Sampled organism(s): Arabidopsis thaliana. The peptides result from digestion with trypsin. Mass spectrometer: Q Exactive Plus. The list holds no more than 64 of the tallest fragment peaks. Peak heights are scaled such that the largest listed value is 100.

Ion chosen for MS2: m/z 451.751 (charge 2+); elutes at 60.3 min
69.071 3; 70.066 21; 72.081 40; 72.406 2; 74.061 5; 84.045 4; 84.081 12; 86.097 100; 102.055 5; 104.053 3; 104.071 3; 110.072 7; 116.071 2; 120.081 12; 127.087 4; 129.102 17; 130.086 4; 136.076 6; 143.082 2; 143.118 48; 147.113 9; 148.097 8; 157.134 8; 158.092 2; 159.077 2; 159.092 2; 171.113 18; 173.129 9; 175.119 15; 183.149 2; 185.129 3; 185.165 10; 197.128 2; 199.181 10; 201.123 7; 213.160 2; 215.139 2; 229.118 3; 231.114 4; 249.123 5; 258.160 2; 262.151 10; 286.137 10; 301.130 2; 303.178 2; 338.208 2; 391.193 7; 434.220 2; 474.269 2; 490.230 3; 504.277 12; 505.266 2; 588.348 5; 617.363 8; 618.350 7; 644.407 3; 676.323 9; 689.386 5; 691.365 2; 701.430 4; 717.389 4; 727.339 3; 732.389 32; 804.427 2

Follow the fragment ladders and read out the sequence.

Neutral precursor mass: 901.487 Da, from m/z 451.751 at charge 2+.

The y series is read from the C-terminus and starts from water plus a proton (19.018):
y1 175.119: +156.101 = R
y2 262.151: +87.032 = S
y3 391.193: +129.042 = E
y4 504.277: +113.084 = L/I
y5 617.363: +113.086 = L/I
y6 732.389: +115.026 = D
Last y ion to MH+: 170.11 = perhaps A + V, or G + L/I (order unknown)

We read the b series from the N-terminus, starting from a proton (1.007):
b2 171.113: +170.106 = perhaps A + V, or G + L/I (order unknown)
b3 286.137: +115.024 = D

These singly charged ions give only part of the sequence: [170.106 Da]DLLESR. Leu and Ile weigh the same, so both are written L.

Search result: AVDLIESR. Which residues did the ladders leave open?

AV weighs 170.106, for the gap of 170.106.
Its calculated mass is 901.487 Da, and the precursor gives 901.487.

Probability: 99%
Fragment matches: 72.081 imm. V; 84.045 imm. E-H2O; 86.097 imm. L/I; 102.055 imm. E; 143.118 a2; 158.092 y1-NH3; 171.113 b2; 175.119 y1; 201.123 internal DL-CO; 229.118 internal DL; 262.151 y2; 286.137 b3; 391.193 y3; 504.277 y4; 617.363 y5; 732.389 y6